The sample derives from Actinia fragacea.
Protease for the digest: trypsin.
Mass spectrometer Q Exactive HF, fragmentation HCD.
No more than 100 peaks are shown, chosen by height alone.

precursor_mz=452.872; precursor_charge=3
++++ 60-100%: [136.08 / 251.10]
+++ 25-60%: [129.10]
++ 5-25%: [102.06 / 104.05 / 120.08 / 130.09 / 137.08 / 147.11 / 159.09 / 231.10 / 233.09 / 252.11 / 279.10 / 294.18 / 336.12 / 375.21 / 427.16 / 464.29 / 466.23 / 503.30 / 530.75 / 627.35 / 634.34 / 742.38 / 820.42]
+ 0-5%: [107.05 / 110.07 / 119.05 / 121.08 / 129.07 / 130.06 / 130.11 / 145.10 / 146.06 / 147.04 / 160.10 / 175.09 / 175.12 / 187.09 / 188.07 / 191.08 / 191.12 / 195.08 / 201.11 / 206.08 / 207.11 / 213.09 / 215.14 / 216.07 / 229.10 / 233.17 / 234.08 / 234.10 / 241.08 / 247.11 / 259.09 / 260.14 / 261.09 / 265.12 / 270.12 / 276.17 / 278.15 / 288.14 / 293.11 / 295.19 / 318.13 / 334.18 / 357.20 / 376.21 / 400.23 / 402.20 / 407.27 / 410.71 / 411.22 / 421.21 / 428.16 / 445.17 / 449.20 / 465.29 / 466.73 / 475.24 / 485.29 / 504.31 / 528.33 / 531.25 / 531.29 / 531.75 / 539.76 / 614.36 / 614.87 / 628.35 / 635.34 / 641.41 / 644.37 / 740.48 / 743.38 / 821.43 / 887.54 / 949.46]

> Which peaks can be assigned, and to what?
  102.06 immonium E
  104.05 immonium M
  129.10 y1-H2O
  130.09 y1-NH3
  130.11 y1-H2O+i
  136.08 immonium Y
  137.08 immonium Y+i
  147.11 y1
  159.09 immonium W
  160.10 immonium W+i
  201.11 internal PM-CO
  229.10 internal PM
  231.10 internal EE-CO
  241.08 internal EE-H2O
  251.10 a2
  252.11 a2+i
  259.09 internal EE
  260.14 y2-H2O
  261.09 b2-H2O
  265.12 internal YE-CO
  278.15 y2
  279.10 b2
  293.11 internal YE
  318.13 internal WM
  357.20 y3-H2O
  375.21 y3
  376.21 y3+i
  402.20 y6-NH3^2
  410.71 y6^2
  411.22 y6^2+i
  427.16 internal EEW-H2O
  428.16 internal EEW-H2O+i
  445.17 internal EEW
  466.23 y7-H2O^2
  466.73 y7-H2O^2+i
  475.24 y7^2
  485.29 y4-H2O
  503.30 y4
  504.31 y4+i
  530.75 y8-H2O^2
  531.25 y8-H2O^2+i
  531.75 y8-H2O^2+2i
  539.76 y8^2
  634.34 y5
  635.34 y5+i
  820.42 y6
  821.43 y6+i
  949.46 y7

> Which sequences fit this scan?
DYEEWMKPMK
Reliability: 99%
Alternatives: none found
Probably mixed in: MAFDDPDKFVLKPQR/4 at m/z 452.49, with y1 175.12, y3 400.23, y4 528.33, y5 641.41, y6 740.48, y7 887.54